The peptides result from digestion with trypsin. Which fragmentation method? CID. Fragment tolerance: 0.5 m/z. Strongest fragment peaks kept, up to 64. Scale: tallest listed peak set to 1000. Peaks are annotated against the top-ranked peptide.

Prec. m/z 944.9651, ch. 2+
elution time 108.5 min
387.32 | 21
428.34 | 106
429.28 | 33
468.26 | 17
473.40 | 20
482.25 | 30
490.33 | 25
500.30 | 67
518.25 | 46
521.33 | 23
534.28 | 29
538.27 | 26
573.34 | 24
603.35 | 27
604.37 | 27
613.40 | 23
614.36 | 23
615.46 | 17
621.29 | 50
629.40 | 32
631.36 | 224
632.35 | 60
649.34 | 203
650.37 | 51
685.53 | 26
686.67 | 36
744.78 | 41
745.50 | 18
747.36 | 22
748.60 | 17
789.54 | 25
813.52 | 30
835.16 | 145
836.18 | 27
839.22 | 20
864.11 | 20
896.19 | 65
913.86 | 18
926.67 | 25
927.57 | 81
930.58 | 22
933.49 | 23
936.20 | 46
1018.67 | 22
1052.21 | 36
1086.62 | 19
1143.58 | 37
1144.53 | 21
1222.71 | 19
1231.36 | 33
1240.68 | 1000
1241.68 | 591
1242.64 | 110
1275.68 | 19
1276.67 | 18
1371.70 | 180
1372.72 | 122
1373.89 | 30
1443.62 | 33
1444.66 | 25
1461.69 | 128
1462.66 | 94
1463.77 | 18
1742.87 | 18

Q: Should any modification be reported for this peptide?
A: No reportable modification.

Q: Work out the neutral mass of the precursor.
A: M = (m/z − 1.00728) × 2 = 1887.916 Da.

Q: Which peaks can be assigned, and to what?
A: 428.34: y(4) | 614.36: y(5) | 685.53: y(6) | 813.52: y(7) | 1086.62: y(10) | 1143.58: y(11) | 1240.68: y(12) | 1371.70: y(13) | 835.16: y(16)^2 | 518.25: b(5) | 649.34: b(6) | 1275.68: b(13) | 1461.69: b(14) | 1742.87: b(17) | 1222.71: y(12)-H2O | 387.32: b(4)-H2O | 500.30: b(5)-H2O | 631.36: b(6)-H2O | 1443.62: b(14)-H2O | 490.33: a(5) | 621.29: a(6) | 936.20: parent-H2O^2 | 429.28: y(4) 13C | 650.37: b(6) 13C | 1144.53: y(11) 13C | 1241.68: y(12) 13C | 1276.67: b(13) 13C | 1372.72: y(13) 13C | 1462.66: b(14) 13C

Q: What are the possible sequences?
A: YGPSLMPGGSEQAWPAIK
How sure: very high, 99%
Other possibilities: none close